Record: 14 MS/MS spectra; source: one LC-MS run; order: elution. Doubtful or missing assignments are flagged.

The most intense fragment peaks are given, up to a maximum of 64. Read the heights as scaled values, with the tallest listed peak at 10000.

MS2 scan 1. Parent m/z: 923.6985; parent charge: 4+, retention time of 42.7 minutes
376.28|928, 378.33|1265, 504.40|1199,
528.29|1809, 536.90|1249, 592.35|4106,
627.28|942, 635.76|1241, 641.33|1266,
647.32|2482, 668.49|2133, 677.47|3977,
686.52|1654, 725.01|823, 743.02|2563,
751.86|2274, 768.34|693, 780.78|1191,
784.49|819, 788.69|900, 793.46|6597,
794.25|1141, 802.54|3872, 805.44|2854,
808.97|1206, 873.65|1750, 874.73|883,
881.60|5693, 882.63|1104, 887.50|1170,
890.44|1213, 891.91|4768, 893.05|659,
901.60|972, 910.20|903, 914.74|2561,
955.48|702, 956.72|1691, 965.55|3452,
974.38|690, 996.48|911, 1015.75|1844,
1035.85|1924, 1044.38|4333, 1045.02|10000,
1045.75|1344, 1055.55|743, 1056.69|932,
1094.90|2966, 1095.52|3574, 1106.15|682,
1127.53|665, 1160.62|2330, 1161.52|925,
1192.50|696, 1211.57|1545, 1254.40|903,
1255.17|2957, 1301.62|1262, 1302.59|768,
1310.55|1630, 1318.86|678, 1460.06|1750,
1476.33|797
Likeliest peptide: (tmt)-TNSDSALHQSTMTPTQPESFSSGSQDVHQK(tmt) via the M+1 peak - 98%
Modifications: a TMT 6/10/11-plex tag on the N-terminus and a TMT 6/10/11-plex tag on K30; Intensity explained: 45%; Cleavages seen: 17 of 29; Taxon: Homo sapiens
Fragment matches:
376.28	y1
504.40	y2
641.33	y3
1127.53	y8
1301.62	y10
881.60	y14++
996.48	y16++
1044.38	y17++
1095.52	y18++
1160.62	y19++
1211.57	y20++
1318.86	y22++
1015.75	y26+++
647.32	b4
805.44	b6
1055.55	b8
528.29	b8++
592.35	b9++
635.76	b10++
686.52	b11++
751.86	b12++
802.54	b13++
901.60	b15++
965.55	b16++
1476.33	b26++
1106.15	b29+++
890.44	a7
1302.59	y10 iso1

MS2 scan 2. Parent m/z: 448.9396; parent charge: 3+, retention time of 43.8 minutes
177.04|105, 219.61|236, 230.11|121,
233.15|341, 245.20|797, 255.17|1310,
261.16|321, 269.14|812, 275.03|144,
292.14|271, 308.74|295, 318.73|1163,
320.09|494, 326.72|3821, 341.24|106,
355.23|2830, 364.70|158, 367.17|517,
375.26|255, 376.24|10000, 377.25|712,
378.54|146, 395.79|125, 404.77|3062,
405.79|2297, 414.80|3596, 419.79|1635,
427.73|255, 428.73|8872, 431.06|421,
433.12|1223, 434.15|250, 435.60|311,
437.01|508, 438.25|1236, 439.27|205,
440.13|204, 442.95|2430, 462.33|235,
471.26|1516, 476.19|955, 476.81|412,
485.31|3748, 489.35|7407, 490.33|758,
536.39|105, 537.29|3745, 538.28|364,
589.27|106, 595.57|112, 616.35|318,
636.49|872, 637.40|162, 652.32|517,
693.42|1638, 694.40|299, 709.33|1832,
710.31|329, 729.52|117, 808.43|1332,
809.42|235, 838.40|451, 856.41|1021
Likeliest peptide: (tmt)-HAVN(deam)GFLK(tmt) - 99%
Modifications: a TMT 6/10/11-plex tag on the N-terminus, deamidation on N4 and a TMT 6/10/11-plex tag on K8; Error: +0.2 ppm; Intensity explained: 82%; Cleavages seen: 7 of 7; Taxon: Homo sapiens
Fragment matches:
376.24	y1
489.35	y2
245.20	y2++
636.49	y3
318.73	y3++
693.42	y4
808.43	y5
404.77	y5++
367.17	b1
438.25	b2
219.61	b2++
537.29	b3
269.14	b3++
652.32	b4
326.72	b4++
709.33	b5
355.23	b5++
856.41	b6
428.73	b6++
485.31	b7++
471.26	y2-H2O
838.40	b6-H2O
419.79	b6-H2O++
476.19	b7-H2O++
442.95	precursor-H2O+++
377.25	y1 iso1
439.27	b2 iso1
490.33	y2 iso1
538.28	b3 iso1
637.40	y3 iso1
694.40	y4 iso1
710.31	b5 iso1
809.42	y5 iso1

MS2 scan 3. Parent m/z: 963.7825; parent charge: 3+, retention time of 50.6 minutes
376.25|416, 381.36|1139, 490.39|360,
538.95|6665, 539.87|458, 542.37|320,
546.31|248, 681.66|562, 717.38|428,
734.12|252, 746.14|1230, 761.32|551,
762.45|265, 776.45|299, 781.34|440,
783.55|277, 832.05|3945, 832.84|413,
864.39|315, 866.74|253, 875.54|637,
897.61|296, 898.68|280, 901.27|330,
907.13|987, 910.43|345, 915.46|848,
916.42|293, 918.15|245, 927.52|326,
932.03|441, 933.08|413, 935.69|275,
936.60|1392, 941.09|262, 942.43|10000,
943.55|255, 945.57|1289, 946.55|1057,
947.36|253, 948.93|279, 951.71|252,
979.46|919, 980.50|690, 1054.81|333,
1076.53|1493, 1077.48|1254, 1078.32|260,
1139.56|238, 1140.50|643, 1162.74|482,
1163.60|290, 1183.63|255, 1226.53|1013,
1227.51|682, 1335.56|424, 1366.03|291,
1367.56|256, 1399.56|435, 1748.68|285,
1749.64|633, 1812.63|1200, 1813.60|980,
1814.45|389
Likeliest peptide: (tmt)-YRPDSLDGPMEGDSC(cam)PTGNSM(ox)K(tmt) via the M+1 peak - 90%
Modifications: a TMT 6/10/11-plex tag on the N-terminus, carbamidomethylation on C15, oxidation on M21 and a TMT 6/10/11-plex tag on K22; Intensity explained: 50%; Cleavages seen: 9 of 21; Taxon: Homo sapiens
Fragment matches:
376.25	y1
781.34	y5
979.46	y7
490.39	y7++
1139.56	y8
1226.53	y9
1812.63	y15
907.13	y15++
761.32	b4
381.36	b4++
1076.53	b7
538.95	b7++
746.14	b11++
832.05	b13++
1749.64	b14
875.54	b14++
1183.63	b20++
864.39	y6-H2O
762.45	b4 iso1
980.50	y7 iso1
1077.48	b7 iso1
1227.51	y9 iso1
1813.60	y15 iso1

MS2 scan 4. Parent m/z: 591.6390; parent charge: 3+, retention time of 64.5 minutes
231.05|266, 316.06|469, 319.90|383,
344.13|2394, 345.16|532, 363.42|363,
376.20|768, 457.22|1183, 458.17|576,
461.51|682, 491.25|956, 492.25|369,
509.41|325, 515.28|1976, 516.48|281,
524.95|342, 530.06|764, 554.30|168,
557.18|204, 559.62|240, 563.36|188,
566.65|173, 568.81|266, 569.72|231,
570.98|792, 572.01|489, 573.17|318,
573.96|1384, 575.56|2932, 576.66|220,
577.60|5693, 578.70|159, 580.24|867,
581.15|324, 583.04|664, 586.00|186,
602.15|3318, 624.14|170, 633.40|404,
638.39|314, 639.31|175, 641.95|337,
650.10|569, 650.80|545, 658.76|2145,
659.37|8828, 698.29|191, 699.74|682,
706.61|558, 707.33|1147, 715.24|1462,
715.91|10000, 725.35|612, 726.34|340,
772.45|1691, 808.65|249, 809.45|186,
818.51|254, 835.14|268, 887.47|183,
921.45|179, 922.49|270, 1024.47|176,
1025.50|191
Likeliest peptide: DDILNGSHPVSFDK(tmt) - 99%
Modifications: a TMT 6/10/11-plex tag on K14; Error: +0.5 ppm; Intensity explained: 29%; Cleavages seen: 10 of 13; Taxon: Homo sapiens
Fragment matches:
376.20	y1
491.25	y2
638.39	y3
725.35	y4
921.45	y6
602.15	y9++
658.76	y10++
515.28	y12+++
231.05	b2
344.13	b3
457.22	b4
715.24	b7
524.95	b10++
641.95	b12++
707.33	y4-H2O
316.06	a3
492.25	y2 iso1
639.31	y3 iso1
726.34	y4 iso1

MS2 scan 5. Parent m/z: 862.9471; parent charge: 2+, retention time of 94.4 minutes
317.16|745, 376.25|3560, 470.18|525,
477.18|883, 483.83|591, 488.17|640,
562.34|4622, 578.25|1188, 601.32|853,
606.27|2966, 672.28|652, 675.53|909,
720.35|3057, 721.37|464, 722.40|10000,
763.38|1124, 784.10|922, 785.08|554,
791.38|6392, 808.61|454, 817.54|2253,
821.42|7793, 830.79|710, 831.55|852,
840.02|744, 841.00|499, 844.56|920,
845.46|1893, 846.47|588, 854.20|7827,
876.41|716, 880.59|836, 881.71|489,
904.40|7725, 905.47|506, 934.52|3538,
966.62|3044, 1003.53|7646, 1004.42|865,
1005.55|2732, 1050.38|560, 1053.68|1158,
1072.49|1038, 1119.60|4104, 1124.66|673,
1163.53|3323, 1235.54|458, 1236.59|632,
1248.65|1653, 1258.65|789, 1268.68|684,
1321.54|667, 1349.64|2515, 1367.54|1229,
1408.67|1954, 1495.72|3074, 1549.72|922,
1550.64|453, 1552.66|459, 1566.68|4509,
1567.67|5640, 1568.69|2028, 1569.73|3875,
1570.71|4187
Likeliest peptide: (tmt)-SC(cam)ENAIVC(cam)WK(tmt) - 99%
Modifications: a TMT 6/10/11-plex tag on the N-terminus, carbamidomethylation on C2, carbamidomethylation on C8 and a TMT 6/10/11-plex tag on K10; Error: +0.3 ppm; Intensity explained: 63%; Cleavages seen: 9 of 9; Taxon: Homo sapiens
Fragment matches:
376.25	y1
562.34	y2
722.40	y3
821.42	y4
934.52	y5
1005.55	y6
1119.60	y7
1248.65	y8
1408.67	y9
317.16	b1
477.18	b2
606.27	b3
720.35	b4
791.38	b5
904.40	b6
1003.53	b7
1163.53	b8
1349.64	b9
578.25	a3
763.38	a5
876.41	a6
1321.54	a9
854.20	precursor-H2O++
721.37	b4 iso1
905.47	b6 iso1
1004.42	b7 iso1

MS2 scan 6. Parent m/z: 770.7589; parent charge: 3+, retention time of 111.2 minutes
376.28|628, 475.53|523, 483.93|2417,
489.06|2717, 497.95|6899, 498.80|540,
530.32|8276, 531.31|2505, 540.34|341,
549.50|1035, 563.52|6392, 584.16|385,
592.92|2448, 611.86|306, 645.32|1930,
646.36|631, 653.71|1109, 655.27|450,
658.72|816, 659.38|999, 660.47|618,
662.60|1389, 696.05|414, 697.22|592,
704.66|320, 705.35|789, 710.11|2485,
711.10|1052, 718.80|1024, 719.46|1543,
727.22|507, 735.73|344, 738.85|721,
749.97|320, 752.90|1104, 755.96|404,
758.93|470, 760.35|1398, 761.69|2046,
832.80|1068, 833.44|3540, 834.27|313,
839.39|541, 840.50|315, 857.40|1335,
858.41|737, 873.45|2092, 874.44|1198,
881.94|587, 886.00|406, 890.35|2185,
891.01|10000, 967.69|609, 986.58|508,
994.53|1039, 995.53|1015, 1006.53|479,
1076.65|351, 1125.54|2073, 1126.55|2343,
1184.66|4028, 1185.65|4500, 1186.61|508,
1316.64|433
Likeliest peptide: (tmt)-LSQTPTHMPTILDDPGK(tmt) via the M+1 peak - 99%
Modifications: a TMT 6/10/11-plex tag on the N-terminus and a TMT 6/10/11-plex tag on K17; Intensity explained: 55%; Cleavages seen: 11 of 16; Taxon: Homo sapiens
Fragment matches:
376.28	y1
530.32	y3
645.32	y4
760.35	y5
873.45	y6
986.58	y7
1184.66	y9
592.92	y9++
658.72	y10++
659.38	b4
857.40	b6
994.53	b7
497.95	b7++
1125.54	b8
563.52	b8++
611.86	b9++
662.60	b10++
718.80	b11++
833.44	b13++
890.35	b14++
967.69	b16++
540.34	b3-H2O
839.39	b6-H2O
531.31	y3 iso1
646.36	y4 iso1
858.41	b6 iso1
874.44	y6 iso1

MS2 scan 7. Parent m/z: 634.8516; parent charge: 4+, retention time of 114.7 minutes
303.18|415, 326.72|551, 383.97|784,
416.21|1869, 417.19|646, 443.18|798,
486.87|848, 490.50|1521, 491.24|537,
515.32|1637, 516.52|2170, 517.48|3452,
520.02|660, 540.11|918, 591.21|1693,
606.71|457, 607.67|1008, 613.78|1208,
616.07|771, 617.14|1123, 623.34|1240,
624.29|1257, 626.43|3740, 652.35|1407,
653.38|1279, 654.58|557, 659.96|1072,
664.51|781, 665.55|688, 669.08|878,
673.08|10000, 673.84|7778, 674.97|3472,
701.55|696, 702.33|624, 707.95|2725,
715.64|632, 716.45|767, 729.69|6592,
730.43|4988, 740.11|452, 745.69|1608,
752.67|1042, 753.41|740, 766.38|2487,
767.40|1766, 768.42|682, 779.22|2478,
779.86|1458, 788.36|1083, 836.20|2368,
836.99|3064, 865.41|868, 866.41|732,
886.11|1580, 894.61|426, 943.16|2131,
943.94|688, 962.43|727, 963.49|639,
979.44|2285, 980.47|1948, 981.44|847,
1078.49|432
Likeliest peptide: (tmt)-RPFC(cam)IEPTNIVNVNHVIQR via the M+1 peak - 95%
Modifications: a TMT 6/10/11-plex tag on the N-terminus and carbamidomethylation on C4; Intensity explained: 36%; Cleavages seen: 10 of 18; Taxon: Homo sapiens
Fragment matches:
303.18	y2
416.21	y3
515.32	y4
652.35	y5
326.72	y5++
766.38	y6
865.41	y7
979.44	y8
490.50	y8++
1078.49	y9
540.11	y9++
752.67	y13++
673.08	b9++
729.69	b10++
779.22	b11++
836.20	b12++
962.43	y8-NH3
417.19	y3 iso1

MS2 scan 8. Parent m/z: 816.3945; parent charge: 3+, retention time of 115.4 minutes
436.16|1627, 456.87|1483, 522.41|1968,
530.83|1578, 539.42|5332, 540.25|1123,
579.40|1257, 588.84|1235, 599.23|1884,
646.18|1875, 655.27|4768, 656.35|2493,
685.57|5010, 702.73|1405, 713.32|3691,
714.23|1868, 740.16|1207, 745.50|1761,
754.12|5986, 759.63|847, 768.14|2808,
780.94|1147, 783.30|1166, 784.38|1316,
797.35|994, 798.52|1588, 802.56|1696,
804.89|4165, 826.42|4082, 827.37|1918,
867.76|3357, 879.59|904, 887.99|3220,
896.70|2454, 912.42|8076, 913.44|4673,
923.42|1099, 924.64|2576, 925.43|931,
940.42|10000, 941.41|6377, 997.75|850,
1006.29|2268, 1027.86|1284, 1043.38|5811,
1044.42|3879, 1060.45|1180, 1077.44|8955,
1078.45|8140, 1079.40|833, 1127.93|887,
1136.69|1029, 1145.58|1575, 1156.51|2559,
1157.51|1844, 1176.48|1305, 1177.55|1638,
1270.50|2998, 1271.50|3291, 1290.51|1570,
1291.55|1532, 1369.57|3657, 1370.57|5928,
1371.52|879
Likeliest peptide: (tmt)-YFDQEMLNVHNLNYSSSR via the M+1 peak - 95%
Modifications: a TMT 6/10/11-plex tag on the N-terminus; Intensity explained: 68%; Cleavages seen: 13 of 17; Taxon: Homo sapiens
Fragment matches:
436.16	y4
599.23	y5
713.32	y6
826.42	y7
940.42	y8
1077.44	y9
539.42	y9++
1176.48	y10
588.84	y10++
1290.51	y11
768.14	y13++
896.70	y15++
655.27	b3
783.30	b4
912.42	b5
1043.38	b6
1156.51	b7
1270.50	b8
1369.57	b9
754.12	b10++
867.76	b12++
924.64	b13++
1006.29	b14++
1136.69	b17++
923.42	y8-NH3
1060.45	y9-NH3
685.57	b9++ or y17+++
656.35	b3 iso1
714.23	y6 iso1
827.37	y7 iso1
913.44	b5 iso1
941.41	y8 iso1
1044.42	b6 iso1
1157.51	b7 iso1
1291.55	y11 iso1

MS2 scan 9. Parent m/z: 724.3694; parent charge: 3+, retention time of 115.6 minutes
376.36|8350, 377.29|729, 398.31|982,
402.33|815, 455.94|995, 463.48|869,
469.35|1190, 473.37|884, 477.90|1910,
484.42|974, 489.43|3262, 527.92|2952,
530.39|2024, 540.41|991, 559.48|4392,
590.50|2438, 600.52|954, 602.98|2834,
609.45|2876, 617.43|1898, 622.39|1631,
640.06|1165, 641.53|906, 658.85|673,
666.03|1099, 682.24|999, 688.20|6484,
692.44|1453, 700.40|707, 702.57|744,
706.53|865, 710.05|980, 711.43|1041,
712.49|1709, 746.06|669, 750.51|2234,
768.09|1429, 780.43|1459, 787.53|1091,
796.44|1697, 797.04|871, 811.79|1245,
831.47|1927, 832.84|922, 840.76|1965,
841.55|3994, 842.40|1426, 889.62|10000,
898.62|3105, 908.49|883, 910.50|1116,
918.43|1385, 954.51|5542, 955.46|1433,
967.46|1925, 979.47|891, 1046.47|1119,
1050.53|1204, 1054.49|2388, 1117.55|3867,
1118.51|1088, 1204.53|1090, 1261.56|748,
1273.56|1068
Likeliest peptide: (tmt)-ASLN(-nh3)GADIYSGC(cam)C(cam)TLK(tmt) - 65%; or something unlisted - 35%
Fragment matches:
376.36	y1
489.43	y2
590.50	y3
750.51	y4
910.50	y5
455.94	y5++
967.46	y6
1054.49	y7
527.92	y7++
609.45	y8++
666.03	y9++
787.53	y12++
841.55	b7
954.51	b8
477.90	b8++
1117.55	b9
559.48	b9++
1204.53	b10
602.98	b10++
1261.56	b11
711.43	b12++
898.62	b15++
622.39	b11-H2O++
702.57	b12-H2O++
889.62	b15-H2O++
473.37	a3
377.29	y1 iso1
842.40	b7 iso1
955.46	b8 iso1
1118.51	b9 iso1

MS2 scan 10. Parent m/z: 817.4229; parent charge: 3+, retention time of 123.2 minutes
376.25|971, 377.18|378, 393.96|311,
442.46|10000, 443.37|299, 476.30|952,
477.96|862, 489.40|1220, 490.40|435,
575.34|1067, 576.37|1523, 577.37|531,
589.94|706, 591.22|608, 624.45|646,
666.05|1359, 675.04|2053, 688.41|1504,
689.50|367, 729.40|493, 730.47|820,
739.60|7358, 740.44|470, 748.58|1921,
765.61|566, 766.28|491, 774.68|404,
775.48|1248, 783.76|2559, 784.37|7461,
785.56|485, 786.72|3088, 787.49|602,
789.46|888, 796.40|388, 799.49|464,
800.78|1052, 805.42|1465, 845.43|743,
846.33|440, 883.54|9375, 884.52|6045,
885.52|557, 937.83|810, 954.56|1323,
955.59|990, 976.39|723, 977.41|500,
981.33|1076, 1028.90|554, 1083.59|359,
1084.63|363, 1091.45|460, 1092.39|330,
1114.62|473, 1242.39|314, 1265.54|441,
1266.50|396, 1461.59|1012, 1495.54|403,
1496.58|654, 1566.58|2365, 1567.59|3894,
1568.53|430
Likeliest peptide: (tmt)-AGSDGDIMDSSTEAPPISIK(tmt) via the M+1 peak - 99%
Modifications: a TMT 6/10/11-plex tag on the N-terminus and a TMT 6/10/11-plex tag on K20; Intensity explained: 66%; Cleavages seen: 12 of 19; Taxon: Homo sapiens
Fragment matches:
376.25	y1
489.40	y2
576.37	y3
786.72	y5
393.96	y5++
883.54	y6
442.46	y6++
954.56	y7
477.96	y7++
1083.59	y8
845.43	b7
976.39	b8
1091.45	b9
589.94	b10++
1265.54	b11
1495.54	b13
748.58	b13++
1566.58	b14
783.76	b14++
937.83	b17++
981.33	b18++
624.45	b11-H2O++
675.04	b12-H2O++
739.60	b13-H2O++
490.40	y2 iso1
577.37	y3 iso1
846.33	b7 iso1
884.52	y6 iso1
955.59	y7 iso1
977.41	b8 iso1
1092.39	b9 iso1
1266.50	b11 iso1

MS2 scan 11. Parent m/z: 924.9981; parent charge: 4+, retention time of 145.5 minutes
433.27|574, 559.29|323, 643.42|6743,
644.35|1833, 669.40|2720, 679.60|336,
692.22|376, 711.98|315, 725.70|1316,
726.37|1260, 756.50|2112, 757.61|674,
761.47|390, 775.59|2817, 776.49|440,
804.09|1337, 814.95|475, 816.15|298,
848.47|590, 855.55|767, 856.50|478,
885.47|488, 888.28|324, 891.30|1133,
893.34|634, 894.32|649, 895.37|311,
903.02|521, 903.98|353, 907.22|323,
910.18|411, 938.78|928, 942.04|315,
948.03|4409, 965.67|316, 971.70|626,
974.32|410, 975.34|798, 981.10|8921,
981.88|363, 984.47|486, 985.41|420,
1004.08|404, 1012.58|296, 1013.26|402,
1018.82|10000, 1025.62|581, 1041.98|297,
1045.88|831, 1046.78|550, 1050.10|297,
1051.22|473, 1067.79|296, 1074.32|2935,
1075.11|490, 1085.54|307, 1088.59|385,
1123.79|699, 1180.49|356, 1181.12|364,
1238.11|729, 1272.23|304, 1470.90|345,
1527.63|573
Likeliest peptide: (tmt)-EAEAGPAETHDLVGPELTSGHNTQGLVLPLGK(tmt) via the M+1 peak - 98%
Modifications: a TMT 6/10/11-plex tag on the N-terminus and a TMT 6/10/11-plex tag on K32; Intensity explained: 72%; Cleavages seen: 11 of 31; Taxon: Homo sapiens
Fragment matches:
433.27	y2
643.42	y4
756.50	y5
1025.62	y8
1045.88	y18++
1074.32	y19++
1123.79	y20++
559.29	b3
984.47	b8
1085.54	b9
725.70	b12++
775.59	b13++
804.09	b14++
1272.23	b23++
891.30	b24+++
1470.90	b27++
981.10	b27+++
1018.82	b28+++
669.40	b11++ or b5-H2O
948.03	y25+++ or b26+++
644.35	y4 iso1
757.61	y5 iso1

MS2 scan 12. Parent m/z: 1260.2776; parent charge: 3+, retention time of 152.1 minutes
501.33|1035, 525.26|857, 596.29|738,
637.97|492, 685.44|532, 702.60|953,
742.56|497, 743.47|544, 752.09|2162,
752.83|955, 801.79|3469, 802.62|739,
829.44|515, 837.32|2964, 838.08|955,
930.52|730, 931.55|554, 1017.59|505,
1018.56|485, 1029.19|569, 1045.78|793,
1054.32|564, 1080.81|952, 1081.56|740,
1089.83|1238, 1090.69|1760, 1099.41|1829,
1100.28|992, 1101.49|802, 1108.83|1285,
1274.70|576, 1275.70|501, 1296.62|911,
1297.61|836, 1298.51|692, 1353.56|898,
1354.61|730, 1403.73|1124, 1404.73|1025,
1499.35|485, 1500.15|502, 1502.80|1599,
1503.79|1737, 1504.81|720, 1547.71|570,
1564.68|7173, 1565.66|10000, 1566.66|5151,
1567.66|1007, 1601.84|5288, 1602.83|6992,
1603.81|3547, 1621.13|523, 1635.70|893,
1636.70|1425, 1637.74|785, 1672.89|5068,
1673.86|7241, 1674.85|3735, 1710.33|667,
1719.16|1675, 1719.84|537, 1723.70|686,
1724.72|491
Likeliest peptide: (tmt)-LASPSGSTSSGLEVVAPEGTSAPGGGPGTLDDSATIC(triox)R - 30%; or something unlisted - 70%
Fragment matches:
1296.62	y12
1353.56	y13
1564.68	y16
1635.70	y17
1089.83	y23++
1719.16	y37++
501.33	b3
685.44	b5
742.56	b6
829.44	b7
930.52	b8
1017.59	b9
1274.70	b12
1403.73	b13
702.60	b13++
1502.80	b14
752.09	b14++
1601.84	b15
1672.89	b16
1029.19	b20++
931.55	b8 iso1
1275.70	b12 iso1
1297.61	y12 iso1
1354.61	y13 iso1
1404.73	b13 iso1
1503.79	b14 iso1

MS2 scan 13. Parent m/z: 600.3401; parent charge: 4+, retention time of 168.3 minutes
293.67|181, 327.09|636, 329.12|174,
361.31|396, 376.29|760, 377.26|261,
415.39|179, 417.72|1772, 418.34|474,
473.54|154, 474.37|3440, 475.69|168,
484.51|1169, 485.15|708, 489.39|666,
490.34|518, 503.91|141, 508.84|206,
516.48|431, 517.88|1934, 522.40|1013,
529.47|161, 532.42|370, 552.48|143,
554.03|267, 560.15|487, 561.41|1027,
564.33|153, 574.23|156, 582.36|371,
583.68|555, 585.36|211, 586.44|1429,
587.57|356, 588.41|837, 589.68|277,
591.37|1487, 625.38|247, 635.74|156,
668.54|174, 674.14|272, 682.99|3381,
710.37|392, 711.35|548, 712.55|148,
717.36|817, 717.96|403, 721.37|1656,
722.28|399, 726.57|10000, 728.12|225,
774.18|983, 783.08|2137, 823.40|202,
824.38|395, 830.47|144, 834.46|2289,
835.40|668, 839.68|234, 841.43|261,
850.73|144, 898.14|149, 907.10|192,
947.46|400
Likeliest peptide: (tmt)-FSQELLSN(deam)GELNHLPLK(tmt) - 95%
Modifications: a TMT 6/10/11-plex tag on the N-terminus, deamidation on N8 and a TMT 6/10/11-plex tag on K17; Error: +0.1 ppm; Intensity explained: 69%; Cleavages seen: 9 of 16; Taxon: Homo sapiens
Fragment matches:
376.29	y1
489.39	y2
586.44	y3
532.42	y7++
625.38	y9++
682.99	y10++
726.57	y11++
783.08	y12++
522.40	y12+++
839.68	y13++
721.37	b4
834.46	b5
947.46	b6
474.37	b6++
517.88	b7++
717.36	y11-H2O++
774.18	y12-H2O++
417.72	b5++ or y9+++
587.57	y3 iso1
722.28	b4 iso1
835.40	b5 iso1

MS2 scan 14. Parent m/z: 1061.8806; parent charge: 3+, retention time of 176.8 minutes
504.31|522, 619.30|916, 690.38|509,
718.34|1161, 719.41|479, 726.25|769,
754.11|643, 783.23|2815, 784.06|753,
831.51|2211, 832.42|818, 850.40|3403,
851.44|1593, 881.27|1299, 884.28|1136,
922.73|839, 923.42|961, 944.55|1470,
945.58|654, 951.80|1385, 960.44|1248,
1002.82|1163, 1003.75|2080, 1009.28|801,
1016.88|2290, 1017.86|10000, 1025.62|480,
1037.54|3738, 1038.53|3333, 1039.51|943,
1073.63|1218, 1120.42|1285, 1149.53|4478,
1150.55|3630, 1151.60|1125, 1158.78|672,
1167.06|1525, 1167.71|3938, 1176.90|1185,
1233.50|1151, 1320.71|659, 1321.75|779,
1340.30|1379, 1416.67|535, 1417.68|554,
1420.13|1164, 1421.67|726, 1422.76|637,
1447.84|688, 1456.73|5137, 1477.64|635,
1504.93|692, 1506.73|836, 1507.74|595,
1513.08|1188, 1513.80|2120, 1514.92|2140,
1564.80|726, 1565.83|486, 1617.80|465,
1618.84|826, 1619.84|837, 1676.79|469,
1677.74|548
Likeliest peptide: (tmt)-DC(cam)NVILGSAQEFLK(tmt)PSDSFSAGEPR via the M+1 peak - 80%; or (tmt)-DC(cam)NVILGSAQ(deam)EFLK(tmt)PSDSFSAGEPR - 10%
The 1 Da shift has two readings: isotope or deamidation.
Taxon: Homo sapiens
Fragment matches for the leading candidate:
850.40	y8
1149.53	y11
1506.73	y12
754.11	y12++
884.28	y14++
1120.42	y19++
1176.90	y20++
1233.50	y21++
1420.13	y24++
619.30	b3
718.34	b4
831.51	b5
944.55	b6
1416.67	b11
1676.79	b13
1017.86	b14++
1167.06	b17++
1504.93	b24++
1003.75	y16-H2O++
690.38	a4
719.41	b4 iso1
832.42	b5 iso1
851.44	y8 iso1
945.58	b6 iso1
1150.55	y11 iso1
1417.68	b11 iso1
1507.74	y12 iso1
1677.74	b13 iso1

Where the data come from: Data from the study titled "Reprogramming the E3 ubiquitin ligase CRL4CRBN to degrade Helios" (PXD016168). Sampled organism(s): Homo sapiens. Digestion enzyme: trypsin. The mass spectrometer used was Orbitrap Fusion Lumos, with CID as the fragmentation method. Fragment tolerance: 0.5 m/z.